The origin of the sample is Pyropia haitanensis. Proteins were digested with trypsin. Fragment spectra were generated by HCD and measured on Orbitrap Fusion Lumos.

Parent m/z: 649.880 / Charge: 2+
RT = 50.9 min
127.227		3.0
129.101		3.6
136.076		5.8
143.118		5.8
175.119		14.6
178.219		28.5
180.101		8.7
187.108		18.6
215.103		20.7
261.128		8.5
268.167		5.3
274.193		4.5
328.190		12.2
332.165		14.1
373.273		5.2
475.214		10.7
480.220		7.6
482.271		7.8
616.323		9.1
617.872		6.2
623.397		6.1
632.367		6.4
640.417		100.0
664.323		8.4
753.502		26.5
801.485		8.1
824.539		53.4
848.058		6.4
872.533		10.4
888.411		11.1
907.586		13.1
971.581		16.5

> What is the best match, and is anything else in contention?
DVLM[Oxidation]ALPVAVVR - 0.99

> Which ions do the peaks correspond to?
175.119 y1, 187.108 a2, 215.103 b2, 261.128 int LM[Oxidation], 268.167 int PVA, 328.190 b3, 332.165 int LM[Oxidation]A, 623.397 y6-NH3, 640.417 y6, 753.502 y7, 824.539 y8, 971.581 y9

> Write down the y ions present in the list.
y1, y6, y7, y8 and y9.

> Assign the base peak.
The ion y6 gives the peak at m/z 640.417; it corresponds to the last 6 residues (PVAVVR), charge 1+.

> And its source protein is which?
Uncharacterized protein (I4F81_004731, A0ACC3BW54, Pyropia yezoensis), residues 12 to 23.